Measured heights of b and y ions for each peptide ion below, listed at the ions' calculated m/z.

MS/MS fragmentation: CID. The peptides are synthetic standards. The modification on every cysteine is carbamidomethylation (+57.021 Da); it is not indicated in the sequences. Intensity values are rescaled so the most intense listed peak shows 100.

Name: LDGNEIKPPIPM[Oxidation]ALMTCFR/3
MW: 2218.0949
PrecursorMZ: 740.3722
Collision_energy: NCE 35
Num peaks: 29
400.183 2 b4
482.218 3 y3
529.225 5 b5
539.301 4 b10 2+
571.761 100 y9 2+
583.266 8 y4
642.309 5 b6
661.345 2 b12 2+
676.830 2 y11 2+
696.863 4 b13 2+
714.306 15 y5
725.356 16 y12 2+
753.405 3 b14 2+
770.404 2 b7
789.404 41 y13 2+
818.925 3 b15 2+
827.390 4 y6
845.946 44 y14 2+
869.449 2 b16 2+
898.427 5 y7
910.467 15 y15 2+
949.465 2 b17 2+
964.510 2 b9
967.488 4 y16 2+
995.999 15 y17 2+
1045.463 2 y8
1053.513 3 y18 2+
1077.594 27 b10
1142.516 8 y9

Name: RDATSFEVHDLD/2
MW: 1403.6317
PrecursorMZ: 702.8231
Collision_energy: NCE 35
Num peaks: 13
272.135 1 b2
481.217 3 y8 2+
499.215 13 y4
522.249 16 b9 2+
579.762 100 b10 2+
598.283 12 y5
636.304 57 b11 2+
678.321 6 b6
727.326 1 y6
807.363 19 b7
906.432 35 b8
961.426 2 y8
1043.490 4 b9

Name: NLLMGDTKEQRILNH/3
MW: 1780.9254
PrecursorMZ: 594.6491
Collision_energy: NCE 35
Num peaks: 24
228.134 6 b2
341.218 14 b3
383.204 2 y3
390.727 4 y6 2+
455.249 2 y7 2+
472.259 2 b4
496.288 12 y4
519.296 19 y8 2+
565.779 1 b10 2+
569.820 5 y9 2+
627.333 3 y10 2+
643.830 2 b11 2+
644.307 2 b6
652.389 2 y5
655.844 19 y11 2+
700.372 2 b12 2+
721.364 72 y12 2+
756.914 1 b13 2+
777.906 100 y13 2+
780.448 2 y6
813.935 12 b14 2+
834.448 2 y14 2+
1002.492 2 b9
1286.652 1 b11

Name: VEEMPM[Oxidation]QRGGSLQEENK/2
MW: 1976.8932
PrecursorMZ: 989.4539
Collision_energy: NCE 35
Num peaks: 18
390.198 11 y3
519.241 11 y4
647.299 11 y5
745.357 89 y13 2+
760.384 11 y6
810.877 100 y14 2+
847.416 11 y7
861.348 11 b7
875.398 67 y15 2+
939.920 22 y16 2+
961.458 22 y9
1117.560 11 y10
1218.524 11 b11
1331.608 22 b12
1459.667 33 b13
1489.706 33 y13
1588.709 22 b14
1717.752 22 b15

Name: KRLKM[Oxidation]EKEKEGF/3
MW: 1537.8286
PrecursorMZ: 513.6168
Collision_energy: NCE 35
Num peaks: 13
166.086 25 y1
223.108 50 y2
369.195 75 y6 2+
433.716 100 y7 2+
465.781 75 b7 2+
480.245 100 y4
526.382 50 b4
594.350 75 b9 2+
609.288 75 y5
627.824 50 y10 2+
658.871 75 b10 2+
687.382 100 b11 2+
737.383 25 y6

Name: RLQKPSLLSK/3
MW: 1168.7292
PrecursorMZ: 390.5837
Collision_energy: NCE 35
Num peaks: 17
147.113 7 y1
199.629 5 b3 2+
234.145 5 y2
263.677 3 b4 2+
270.192 26 b2
312.203 15 b5 2+
322.703 100 y6 2+
347.229 10 y3
355.719 4 b6 2+
398.251 45 b3
412.261 4 b7 2+
460.313 15 y4
468.803 10 b8 2+
512.319 17 b9 2+
526.346 57 b4
547.345 19 y5
644.398 49 y6

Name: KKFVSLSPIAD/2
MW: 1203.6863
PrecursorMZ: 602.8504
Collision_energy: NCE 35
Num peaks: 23
205.082 9 y2
257.197 7 b2
318.166 4 y3
395.745 2 b7 2+
404.266 5 b3
415.219 49 y4
444.271 12 b8 2+
500.813 81 b9 2+
502.251 49 y5
503.334 49 b4
536.332 100 b10 2+
538.803 4 y10 2+
590.366 9 b5
615.335 2 y6
702.367 22 y7
703.450 64 b6
790.482 63 b7
801.435 5 y8
887.535 9 b8
948.504 5 y9
1000.619 39 b9
1071.656 2 b10
1076.599 10 y10

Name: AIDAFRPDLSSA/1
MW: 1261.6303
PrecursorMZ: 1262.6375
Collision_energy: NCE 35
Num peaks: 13
518.261 1 b5
589.283 4 y6
674.362 12 b6
745.384 1 y7
771.415 1 b7
886.442 74 b8
892.452 6 y8
963.489 100 y9
999.526 9 b9
1078.516 4 y10
1086.558 3 b10
1173.590 4 b11
1191.600 19 y11